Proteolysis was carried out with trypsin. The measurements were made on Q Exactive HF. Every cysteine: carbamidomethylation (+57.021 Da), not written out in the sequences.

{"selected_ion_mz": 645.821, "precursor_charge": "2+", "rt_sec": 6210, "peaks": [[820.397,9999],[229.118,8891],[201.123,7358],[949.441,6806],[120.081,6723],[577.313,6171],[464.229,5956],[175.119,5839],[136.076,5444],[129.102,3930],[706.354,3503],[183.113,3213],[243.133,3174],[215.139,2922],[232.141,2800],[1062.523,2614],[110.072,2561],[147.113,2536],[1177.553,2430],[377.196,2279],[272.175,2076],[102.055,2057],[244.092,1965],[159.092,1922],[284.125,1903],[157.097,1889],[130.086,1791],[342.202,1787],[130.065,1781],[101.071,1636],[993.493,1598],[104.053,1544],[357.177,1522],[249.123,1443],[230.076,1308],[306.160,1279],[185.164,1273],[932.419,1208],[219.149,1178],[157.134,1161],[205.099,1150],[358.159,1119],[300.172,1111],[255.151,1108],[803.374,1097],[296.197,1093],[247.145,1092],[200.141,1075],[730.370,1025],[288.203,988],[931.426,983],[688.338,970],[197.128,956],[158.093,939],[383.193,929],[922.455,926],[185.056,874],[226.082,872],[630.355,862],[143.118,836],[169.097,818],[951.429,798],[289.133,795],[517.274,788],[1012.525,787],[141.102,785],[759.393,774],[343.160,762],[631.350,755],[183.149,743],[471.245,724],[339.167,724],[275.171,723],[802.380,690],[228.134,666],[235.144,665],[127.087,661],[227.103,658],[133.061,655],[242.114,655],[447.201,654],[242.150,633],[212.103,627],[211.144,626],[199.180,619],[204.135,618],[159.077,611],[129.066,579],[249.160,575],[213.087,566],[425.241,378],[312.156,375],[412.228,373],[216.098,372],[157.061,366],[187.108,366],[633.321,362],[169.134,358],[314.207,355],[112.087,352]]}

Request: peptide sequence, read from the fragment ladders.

Since the precursor at m/z 645.821 has charge 2+, its neutral mass is 1289.627 Da.

y ions, from the C-terminus, starting at water plus a proton (19.018):
y1 175.119: +156.101 = R
y2 306.160: +131.041 = M
y3 377.196: +71.036 = A
y4 464.229: +87.033 = S
y5 577.313: +113.084 = L/I
y6 706.354: +129.041 = E
y7 820.397: +114.043 = N
y8 949.441: +129.044 = E
y9 1062.523: +113.082 = L/I
y10 1177.553: +115.030 = D
Spacing between the final y ion and MH+: 113.08 = L/I

b ladder as read from the N-terminus, with a proton (1.007) as the base:
b2 229.118: +228.111 = a gap that could be D + L/I, or E + V, or M + P
b3 342.202: +113.084 = L/I
b4 471.245: +129.043 = E

The spectrum is assigned to LDLENELSAMR, calculated mass 1289.629 Da. The ladders do not distinguish L from I.

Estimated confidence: high
Labelled peaks: 820.397: y7 | 229.118: b2 | 201.123: a2 | 949.441: y8 | 577.313: y5 | 464.229: y4 | 175.119: y1 | 706.354: y6 | 243.133: LE internal | 215.139: LE-CO internal | 1062.523: y9 | 1177.553: y10 | 377.196: y3 | 102.055: imm E | 244.092: EN internal | 342.202: b3 | 104.053: imm M | 357.177: LEN internal | 306.160: y2 | 932.419: y8-NH3 | 358.159: DLE internal | 803.374: y7-NH3 | 931.426: y8-H2O | 688.338: y6-H2O | 158.093: y1-NH3 | 226.082: EN-H2O internal | 289.133: y2-NH3 | 471.245: b4 | 339.167: LEN-H2O internal | 802.380: y7-H2O | 447.201: y4-NH3 | 159.077: SA internal | 216.098: EN-CO internal | 314.207: a3 | 112.087: imm R-NH3